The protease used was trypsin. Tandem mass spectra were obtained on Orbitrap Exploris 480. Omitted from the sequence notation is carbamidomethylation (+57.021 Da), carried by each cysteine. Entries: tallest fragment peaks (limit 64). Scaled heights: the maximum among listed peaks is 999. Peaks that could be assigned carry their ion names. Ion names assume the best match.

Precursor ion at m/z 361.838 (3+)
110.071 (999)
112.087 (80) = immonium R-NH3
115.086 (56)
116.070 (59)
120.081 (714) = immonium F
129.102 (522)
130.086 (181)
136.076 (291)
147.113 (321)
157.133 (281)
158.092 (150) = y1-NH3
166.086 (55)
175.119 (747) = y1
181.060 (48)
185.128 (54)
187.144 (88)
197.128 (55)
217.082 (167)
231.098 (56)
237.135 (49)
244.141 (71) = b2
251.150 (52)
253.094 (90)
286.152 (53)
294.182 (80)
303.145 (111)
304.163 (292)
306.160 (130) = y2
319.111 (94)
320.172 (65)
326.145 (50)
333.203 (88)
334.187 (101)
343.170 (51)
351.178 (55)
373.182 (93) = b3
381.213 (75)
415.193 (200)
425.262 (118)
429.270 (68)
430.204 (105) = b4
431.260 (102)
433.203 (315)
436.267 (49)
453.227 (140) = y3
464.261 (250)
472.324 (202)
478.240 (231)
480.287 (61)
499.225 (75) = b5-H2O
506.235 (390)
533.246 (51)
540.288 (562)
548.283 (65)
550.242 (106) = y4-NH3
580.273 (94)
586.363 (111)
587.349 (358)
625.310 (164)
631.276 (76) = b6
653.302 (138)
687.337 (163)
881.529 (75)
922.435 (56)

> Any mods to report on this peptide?
None to report.

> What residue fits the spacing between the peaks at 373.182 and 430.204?
The residue mass of glycine (G) is 57.021, which matches the gap of 57.022.

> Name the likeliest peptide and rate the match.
{"RSEGSNFMR": "very high"}
Apparently also in the isolation window: YRGEFEER, 3+, precursor 362.50. Ions: y2 (304.163), b2 (320.172), y3 (433.203), b4 (506.235), y4 (580.273), b5 (653.302), y7 (922.435)